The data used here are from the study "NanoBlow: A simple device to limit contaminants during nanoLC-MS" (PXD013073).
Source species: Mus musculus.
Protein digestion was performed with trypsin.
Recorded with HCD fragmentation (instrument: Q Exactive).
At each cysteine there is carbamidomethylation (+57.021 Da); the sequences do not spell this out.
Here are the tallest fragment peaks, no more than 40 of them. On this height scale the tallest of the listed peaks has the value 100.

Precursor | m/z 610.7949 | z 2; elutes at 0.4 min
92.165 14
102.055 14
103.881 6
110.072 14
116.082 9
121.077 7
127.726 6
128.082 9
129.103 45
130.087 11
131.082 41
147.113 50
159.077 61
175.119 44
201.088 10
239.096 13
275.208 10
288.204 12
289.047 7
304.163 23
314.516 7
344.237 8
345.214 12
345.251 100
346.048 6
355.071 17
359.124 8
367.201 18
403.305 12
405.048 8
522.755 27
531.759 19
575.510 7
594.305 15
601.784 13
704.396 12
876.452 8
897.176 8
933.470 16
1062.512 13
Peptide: SAEGGDADDKKK
Est. probability: 99%
Next best: none found
Precursor error: +5.9 ppm; Cleavages seen: 7 of 11; Species: Mus musculus; Neutral mass: 1219.575 Da; Order not shown by the fragments: S1-A2, G5-D6, A7-D9
Annotated peaks: 102.055 imm. E, 129.103 y1-H2O+, 130.087 y1-NH3+, 131.082 a2+, 147.113 y1+, 159.077 b2+, 275.208 y2+, 403.305 y3+, 522.755 y10-H2O++, 531.759 y10++, 601.784 p-H2O++, 704.396 y6+, 876.452 y8+, 933.470 y9+, 1062.512 y10+